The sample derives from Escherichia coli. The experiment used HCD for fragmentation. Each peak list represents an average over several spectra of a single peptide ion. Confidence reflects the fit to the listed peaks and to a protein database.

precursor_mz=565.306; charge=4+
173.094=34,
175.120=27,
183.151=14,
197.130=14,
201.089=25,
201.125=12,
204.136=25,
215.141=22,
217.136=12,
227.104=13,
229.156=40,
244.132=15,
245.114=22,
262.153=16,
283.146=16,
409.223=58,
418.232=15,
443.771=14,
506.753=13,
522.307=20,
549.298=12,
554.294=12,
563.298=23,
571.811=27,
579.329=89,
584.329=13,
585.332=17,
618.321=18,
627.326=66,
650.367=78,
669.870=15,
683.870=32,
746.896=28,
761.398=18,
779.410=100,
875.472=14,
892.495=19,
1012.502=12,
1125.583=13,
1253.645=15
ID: Q[Gln->pyro-Glu]AKKDLSEELQILEAGLFSR
Match confidence: 99%
Modified residues: cyclisation to pyroglutamate on Q1
Theoretical neutral mass: 2257.1954 Da
Backbone bonds with an ion: 12 of 19
Protein match: DNA-directed RNA polymerase subunit beta (rpoB, P0A8V2)
Organism: Escherichia coli
Fragment annotation: y(1) (175.120) | y(2) (262.153) | y(3) (409.223) | y(4) (522.307) | y(5) (579.329) | y(6) (650.367) | y(7) (779.410) | y(8) (892.495) | b(5) (554.294) | b(9) (1012.502) | b(9)^2 (506.753) | b(10) (1125.583) | b(10)^2 (563.298) | b(11) (1253.645) | b(11)^2 (627.326) | b(12)^2 (683.870) | y(7)-H2O (761.398) | y(8)-NH3 (875.472) | b(11)-H2O^2 (618.321) | internal-EA-CO (173.094) | internal-EA (201.089) | internal-LS (201.125) | internal-KD (244.132)